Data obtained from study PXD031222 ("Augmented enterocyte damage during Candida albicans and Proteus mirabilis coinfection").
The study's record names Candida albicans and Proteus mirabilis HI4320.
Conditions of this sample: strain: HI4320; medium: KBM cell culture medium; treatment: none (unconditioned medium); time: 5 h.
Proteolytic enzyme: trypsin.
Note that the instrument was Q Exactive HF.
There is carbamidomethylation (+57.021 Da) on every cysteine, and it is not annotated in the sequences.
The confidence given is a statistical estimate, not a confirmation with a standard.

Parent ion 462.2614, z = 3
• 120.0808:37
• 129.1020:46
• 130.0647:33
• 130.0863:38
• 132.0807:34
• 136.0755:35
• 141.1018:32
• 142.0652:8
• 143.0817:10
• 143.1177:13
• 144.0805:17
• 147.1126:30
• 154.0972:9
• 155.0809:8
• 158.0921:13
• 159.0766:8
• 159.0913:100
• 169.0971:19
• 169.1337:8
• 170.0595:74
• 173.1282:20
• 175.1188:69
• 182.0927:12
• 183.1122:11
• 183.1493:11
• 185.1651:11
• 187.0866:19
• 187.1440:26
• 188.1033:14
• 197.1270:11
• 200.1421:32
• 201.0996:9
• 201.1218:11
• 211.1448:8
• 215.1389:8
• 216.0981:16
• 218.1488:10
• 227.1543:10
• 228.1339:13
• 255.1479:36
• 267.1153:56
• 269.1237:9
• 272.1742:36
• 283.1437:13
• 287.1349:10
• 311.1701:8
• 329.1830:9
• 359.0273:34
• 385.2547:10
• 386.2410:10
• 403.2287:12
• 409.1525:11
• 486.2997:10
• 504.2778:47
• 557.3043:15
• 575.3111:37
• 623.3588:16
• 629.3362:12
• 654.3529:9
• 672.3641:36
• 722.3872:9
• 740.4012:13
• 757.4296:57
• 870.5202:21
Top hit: WLNTISQRPAAK, 0.90
Monoisotopic mass: 1383.7623 Da
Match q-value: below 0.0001
From protein: Glutathione-S transferase (PMI1780, B4EZE8)
Location: 189-200
Stretches of unproven order: W1-T4, S6-R8, P9-A10
Identified fragments: 147.1126 is y1 +K | 218.1488 is y2 +A | 386.2410 is y4 +PA | 757.4296 is y7 +SQR | 870.5202 is y8 +I | 129.1020 is y1-H2O | 130.0863 is y1-NH3 | 201.1218 is y2-NH3 | 740.4012 is y7-NH3 | 575.3111 is b10-H2O 2+ | 272.1742 is a2 | 311.1701 is internal LNT-H2O | 329.1830 is internal LNT | 159.0913 is imm(W)